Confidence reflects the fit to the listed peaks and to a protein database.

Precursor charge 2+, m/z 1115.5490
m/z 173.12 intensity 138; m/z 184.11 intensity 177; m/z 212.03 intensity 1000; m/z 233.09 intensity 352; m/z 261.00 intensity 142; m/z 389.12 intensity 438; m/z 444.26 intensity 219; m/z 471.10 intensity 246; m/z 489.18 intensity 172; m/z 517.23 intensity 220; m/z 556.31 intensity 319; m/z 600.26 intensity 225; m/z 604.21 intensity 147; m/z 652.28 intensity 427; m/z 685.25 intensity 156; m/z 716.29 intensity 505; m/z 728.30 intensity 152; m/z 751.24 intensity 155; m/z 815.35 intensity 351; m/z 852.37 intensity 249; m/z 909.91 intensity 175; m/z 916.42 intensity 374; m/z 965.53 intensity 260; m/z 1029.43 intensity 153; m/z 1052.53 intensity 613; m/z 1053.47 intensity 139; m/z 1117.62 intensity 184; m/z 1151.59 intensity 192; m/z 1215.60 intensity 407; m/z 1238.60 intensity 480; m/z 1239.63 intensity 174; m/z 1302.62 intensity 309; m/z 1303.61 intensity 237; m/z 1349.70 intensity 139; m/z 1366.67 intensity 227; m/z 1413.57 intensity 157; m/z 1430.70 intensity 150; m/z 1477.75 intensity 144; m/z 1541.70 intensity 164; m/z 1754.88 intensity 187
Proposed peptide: SLPNPYQQSVSLTVC(+57.02)YM(+15.99)VK
Assignment confidence: 99%
Modifications: carbamidomethylation on C15 and oxidation on M17
Formula: C98H156N24O31S2
Calculated monoisotopic mass: 2229.0810 Da
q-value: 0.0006
Neutral mass: 2229.083 Da
Cleavage: one end was not made by the enzyme
Residues the ladder does not order: S1-N4, P5-Q7, V10-S11, Y16-K19
Peak assignments: 716.29 [y5] | 652.28 [y11(2+)] | 1215.60 [y10] | 916.42 [y7] | 815.35 [y6] | 556.31 [y4] | 1302.62 [y11] | 852.37 [y14-H2O(2+)] | 1303.61 [y11 isotope] | 184.11 [b2-NH3] | 909.91 [y15(2+)] | 1541.70 [y13-NH3] | 1413.57 [y12-NH3] | 1029.43 [y8] | 1430.70 [y12] | 173.12 [a2]

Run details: The proteins underwent trypsin digestion. Fragmentation method: HCD. Expect fragment mass errors of up to 0.5 m/z.